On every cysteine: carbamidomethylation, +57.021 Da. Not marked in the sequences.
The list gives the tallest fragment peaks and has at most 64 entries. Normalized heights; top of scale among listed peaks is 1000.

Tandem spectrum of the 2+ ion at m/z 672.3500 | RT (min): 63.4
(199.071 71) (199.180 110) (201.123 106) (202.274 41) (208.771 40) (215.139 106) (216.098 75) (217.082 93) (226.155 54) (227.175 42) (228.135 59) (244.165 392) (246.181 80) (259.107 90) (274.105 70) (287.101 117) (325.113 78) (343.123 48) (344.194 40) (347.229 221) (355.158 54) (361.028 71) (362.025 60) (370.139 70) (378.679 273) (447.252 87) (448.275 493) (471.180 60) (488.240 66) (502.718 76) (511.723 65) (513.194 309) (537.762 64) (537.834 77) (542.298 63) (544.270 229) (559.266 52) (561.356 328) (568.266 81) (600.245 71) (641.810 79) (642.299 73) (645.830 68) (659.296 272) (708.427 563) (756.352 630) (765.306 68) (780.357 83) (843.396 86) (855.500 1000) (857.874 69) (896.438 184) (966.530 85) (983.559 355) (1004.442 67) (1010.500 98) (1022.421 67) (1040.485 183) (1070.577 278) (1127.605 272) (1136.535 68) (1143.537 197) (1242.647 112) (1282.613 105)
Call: TN[+0.9840]GSQFFITTVK
Match probability: 0.99
PTMs: deamidation on N2; Formula: C61H94N14O20; Theoretical neutral mass: 1342.6769 Da; Mass error: +6.4 ppm; Cleavages seen: 10 of 11; Source protein: Peptidyl-prolyl cis-trans isomerase B (PPIB, P23284); Neutral mass: 1342.685 Da; Residues the ladder does not order: V11-K12
Assignments:
m/z 246.181: y2
m/z 347.229: y3
m/z 448.275: y4
m/z 561.356: y5
m/z 708.427: y6
m/z 855.500: y7
m/z 983.559: y8
m/z 1070.577: y9
m/z 1127.605: y10
m/z 1242.647: y11
m/z 217.082: b2
m/z 274.105: b3
m/z 966.530: y8-NH3
m/z 199.071: b2-H2O
m/z 343.123: b4-H2O
m/z 471.180: b5-H2O
m/z 765.306: b7-H2O
m/z 201.123: int TV
m/z 215.139: int IT
m/z 216.098: int SQ

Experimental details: The sample originates from Homo sapiens. The sample: material: exosomes (extracellular vesicles) from AML blasts; clinical group: acute myeloid leukemia; method: LC-MS/MS, Q Exactive. Fragmentation used: HCD.